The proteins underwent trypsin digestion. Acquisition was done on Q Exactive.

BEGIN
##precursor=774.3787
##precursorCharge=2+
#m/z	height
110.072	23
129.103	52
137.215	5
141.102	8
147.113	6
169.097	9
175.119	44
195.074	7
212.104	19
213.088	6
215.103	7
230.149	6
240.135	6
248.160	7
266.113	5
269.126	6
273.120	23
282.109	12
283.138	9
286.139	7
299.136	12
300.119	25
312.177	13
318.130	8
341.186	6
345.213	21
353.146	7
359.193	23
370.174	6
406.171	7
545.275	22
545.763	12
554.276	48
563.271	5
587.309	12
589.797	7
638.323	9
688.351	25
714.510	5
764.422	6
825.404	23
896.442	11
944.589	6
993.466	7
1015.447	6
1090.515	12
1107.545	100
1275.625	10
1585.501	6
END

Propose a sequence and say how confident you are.
ASNPAPNAHTFQHR
Estimated probability: 99%
Close rivals: none in contention

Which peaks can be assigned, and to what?
| m/z | ion |
|---|---|
| 110.07 | imm H |
| 141.10 | internal PA-CO |
| 169.10 | internal PA |
| 175.12 | y1 |
| 212.10 | internal NP |
| 273.12 | b3 |
| 283.14 | internal NPA |
| 299.14 | internal SNP |
| 312.18 | y2 |
| 353.15 | b4-NH3 |
| 370.17 | b4 |
| 545.28 | y9-H2O++ |
| 545.76 | b11-H2O++ |
| 554.28 | y9++ |
| 587.31 | y4 |
| 589.80 | y10++ |
| 638.32 | y11++ |
| 688.35 | y5 |
| 825.40 | y6 |
| 896.44 | y7 |
| 993.47 | y8-NH3 |
| 1090.52 | b11-H2O |
| 1107.55 | y9 |
| 1275.63 | y11 |

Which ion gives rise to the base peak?
m/z 1107.545 = y9; the last 9 residues (PNAHTFQHR), charge 1+.

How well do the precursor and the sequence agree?
Calculated m/z: 774.3767; error: +2.5 ppm.

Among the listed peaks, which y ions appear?
y1, y2, y4, y5, y6, y7, y9, y10 and y11.